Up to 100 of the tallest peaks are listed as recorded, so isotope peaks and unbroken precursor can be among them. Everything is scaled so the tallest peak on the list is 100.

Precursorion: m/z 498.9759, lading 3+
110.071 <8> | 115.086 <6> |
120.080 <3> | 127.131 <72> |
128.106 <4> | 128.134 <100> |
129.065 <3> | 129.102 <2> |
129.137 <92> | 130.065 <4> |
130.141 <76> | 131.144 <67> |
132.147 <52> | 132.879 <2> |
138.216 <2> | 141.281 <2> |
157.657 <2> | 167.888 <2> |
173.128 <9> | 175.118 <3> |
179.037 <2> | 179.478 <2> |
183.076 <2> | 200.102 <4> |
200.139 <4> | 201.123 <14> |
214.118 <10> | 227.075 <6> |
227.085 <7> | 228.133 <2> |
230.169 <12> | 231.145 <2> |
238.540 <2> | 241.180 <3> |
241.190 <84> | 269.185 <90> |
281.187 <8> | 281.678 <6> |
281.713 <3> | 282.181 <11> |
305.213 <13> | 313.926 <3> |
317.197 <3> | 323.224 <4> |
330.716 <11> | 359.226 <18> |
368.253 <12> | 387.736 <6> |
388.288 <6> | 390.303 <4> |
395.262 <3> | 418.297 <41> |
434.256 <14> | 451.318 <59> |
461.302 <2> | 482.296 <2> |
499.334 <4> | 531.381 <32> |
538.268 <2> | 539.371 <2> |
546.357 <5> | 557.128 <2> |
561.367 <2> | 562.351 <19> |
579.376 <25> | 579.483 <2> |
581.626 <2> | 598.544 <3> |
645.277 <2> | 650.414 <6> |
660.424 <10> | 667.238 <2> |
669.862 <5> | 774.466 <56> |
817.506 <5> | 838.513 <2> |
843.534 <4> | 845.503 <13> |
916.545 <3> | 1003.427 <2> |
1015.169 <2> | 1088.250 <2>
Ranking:
1. [+304.2071]-IIEGGAAQK[+304.2071] (0.99)
Modified residues: a TMTpro tag on the N-terminus and a TMTpro tag on K9; Chemical formula: C54[13C]14H117N13[15N]4O19; Error: -0.3 ppm; Intensity explained: 63%; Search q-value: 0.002; Organism: Rattus norvegicus; Measured neutral mass: 1493.906 Da; Stretches of unproven order: none
Interpreted peaks: 451.318 y(1), 579.376 y(2), 650.414 y(3), 418.297 b(1), 531.381 b(2), 660.424 b(3), 774.466 b(5), 845.503 b(6), 916.545 b(7), 561.367 y(2)-H2O, 562.351 y(2)-NH3, 281.678 y(2)-NH3 2+, 317.197 y(3)-NH3 2+, 390.303 a(1), 817.506 a(6), 200.102 GAA internal, 305.213 intact tag, 127.131 reporter ion, 128.134 reporter ion, 129.137 reporter ion, 130.141 reporter ion, 131.144 reporter ion, 132.147 reporter ion

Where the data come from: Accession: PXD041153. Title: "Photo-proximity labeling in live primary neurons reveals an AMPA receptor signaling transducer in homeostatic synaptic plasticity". Species: Rattus norvegicus. Recorded for this sample: material: primary neurons. The enzyme used for digestion was trypsin. Run on Orbitrap Exploris 480. Fragment m/z values are singly charged equivalents where a charge could be assigned, and as recorded otherwise.